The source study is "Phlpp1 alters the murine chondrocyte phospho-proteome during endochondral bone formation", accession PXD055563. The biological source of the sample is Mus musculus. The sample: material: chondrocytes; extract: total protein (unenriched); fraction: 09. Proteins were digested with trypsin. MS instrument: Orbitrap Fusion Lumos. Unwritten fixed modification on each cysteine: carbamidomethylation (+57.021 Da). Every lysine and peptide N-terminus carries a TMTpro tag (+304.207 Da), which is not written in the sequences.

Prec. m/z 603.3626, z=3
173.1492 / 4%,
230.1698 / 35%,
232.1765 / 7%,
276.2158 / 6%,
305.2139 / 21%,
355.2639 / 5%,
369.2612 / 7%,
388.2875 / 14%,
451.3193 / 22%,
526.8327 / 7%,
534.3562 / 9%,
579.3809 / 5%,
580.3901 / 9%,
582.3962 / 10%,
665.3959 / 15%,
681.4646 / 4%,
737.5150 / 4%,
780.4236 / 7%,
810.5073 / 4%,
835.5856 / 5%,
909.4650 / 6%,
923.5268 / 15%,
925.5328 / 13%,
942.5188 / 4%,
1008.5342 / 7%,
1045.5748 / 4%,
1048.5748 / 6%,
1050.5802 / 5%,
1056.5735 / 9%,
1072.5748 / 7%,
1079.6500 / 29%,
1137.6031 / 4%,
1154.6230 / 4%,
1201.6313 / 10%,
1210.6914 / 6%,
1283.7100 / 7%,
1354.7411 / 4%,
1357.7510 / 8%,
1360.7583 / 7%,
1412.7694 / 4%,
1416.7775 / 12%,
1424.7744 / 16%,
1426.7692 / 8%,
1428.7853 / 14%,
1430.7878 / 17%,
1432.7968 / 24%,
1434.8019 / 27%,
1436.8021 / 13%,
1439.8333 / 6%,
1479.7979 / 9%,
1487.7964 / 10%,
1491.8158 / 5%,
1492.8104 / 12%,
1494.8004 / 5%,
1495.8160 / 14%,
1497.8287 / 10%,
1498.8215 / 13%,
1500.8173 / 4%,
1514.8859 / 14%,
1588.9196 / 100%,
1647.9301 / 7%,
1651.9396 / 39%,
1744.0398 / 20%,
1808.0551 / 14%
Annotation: [(451.3193, "y1 +K"), (579.3809, "y2 +Q"), (942.5188, "y5 +SFE"), (737.5150, "b1 +K"), (369.2612, "b1 2+"), (1357.7510, "b6"), (305.2139, "cleaved tag")]
Rank 1: KESFEQK
Confidence: 0.90
Chemical formula: C63[13C]21H137N13[15N]6O23
Share of listed intensity explained: 9%
Bonds covered: 4 of 6
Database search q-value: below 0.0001
Source protein: Golgb1 protein (Golgb1, B2RWW2)
Position in protein: 2438-2444
Protein's organism: Mus musculus
Neutral mass: 1807.066 Da
Residues the ladder does not order: S3-E5